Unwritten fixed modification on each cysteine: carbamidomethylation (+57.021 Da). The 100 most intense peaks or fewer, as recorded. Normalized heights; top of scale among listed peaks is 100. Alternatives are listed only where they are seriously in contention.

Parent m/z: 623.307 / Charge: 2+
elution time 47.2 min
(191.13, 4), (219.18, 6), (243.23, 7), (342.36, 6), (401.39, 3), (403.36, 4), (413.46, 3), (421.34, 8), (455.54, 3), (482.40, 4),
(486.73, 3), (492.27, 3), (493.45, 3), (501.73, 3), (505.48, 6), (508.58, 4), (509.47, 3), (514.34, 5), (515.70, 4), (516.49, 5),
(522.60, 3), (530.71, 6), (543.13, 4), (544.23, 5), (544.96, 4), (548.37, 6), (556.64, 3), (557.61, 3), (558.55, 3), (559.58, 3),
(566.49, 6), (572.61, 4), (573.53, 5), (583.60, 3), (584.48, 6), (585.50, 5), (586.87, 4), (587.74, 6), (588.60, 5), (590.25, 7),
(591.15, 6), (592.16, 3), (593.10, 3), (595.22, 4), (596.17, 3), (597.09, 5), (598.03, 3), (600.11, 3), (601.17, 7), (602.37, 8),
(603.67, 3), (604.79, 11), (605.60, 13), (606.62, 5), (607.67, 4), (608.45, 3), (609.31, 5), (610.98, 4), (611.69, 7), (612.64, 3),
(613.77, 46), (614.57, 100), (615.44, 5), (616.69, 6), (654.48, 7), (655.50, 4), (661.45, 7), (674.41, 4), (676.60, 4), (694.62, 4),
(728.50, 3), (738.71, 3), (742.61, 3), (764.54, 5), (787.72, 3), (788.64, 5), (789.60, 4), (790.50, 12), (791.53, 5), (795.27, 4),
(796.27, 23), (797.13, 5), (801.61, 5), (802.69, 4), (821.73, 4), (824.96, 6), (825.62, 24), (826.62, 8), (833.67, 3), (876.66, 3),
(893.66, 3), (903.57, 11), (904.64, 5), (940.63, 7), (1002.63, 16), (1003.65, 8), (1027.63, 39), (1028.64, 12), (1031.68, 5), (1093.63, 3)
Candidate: AFSDPFVEAEK(+6.02)
ID confidence: secure, 99%
PTMs: a heavy SILAC label on K11
Formula: C51[13C]6H82N12O19
Calculated monoisotopic mass: 1244.6020 Da
Bond coverage: 6 of 10
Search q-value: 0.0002
Protein: Heat shock 70 kDa protein 4 (HSPA4, P34932)
Protein positions: 74-84
Protein's organism: Homo sapiens
Order taken from the database: A1-F2, F6-V7, E8-E10
Peak labels:
614.57	p-H2O++
1027.63	y9
825.62	y7
1028.64	y9 isotope
826.62	y7 isotope
421.34	b4
940.63	y8
219.18	b2
764.54	b7
482.40	y4
403.36	b4-H2O
1093.63	b10
728.50	y6

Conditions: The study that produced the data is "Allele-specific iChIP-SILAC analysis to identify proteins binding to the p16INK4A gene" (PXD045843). The sample was sourced from Homo sapiens. Sample conditions: strain: HCT116; material: cells; treatment: anti-FLAG immunoprecipitation (iChIP of p16INK4A locus). Enzyme: trypsin. Precursors were fragmented using CID; instrument: LTQ Orbitrap Velos. Low-resolution MS/MS; allow 0.5 m/z on fragment masses.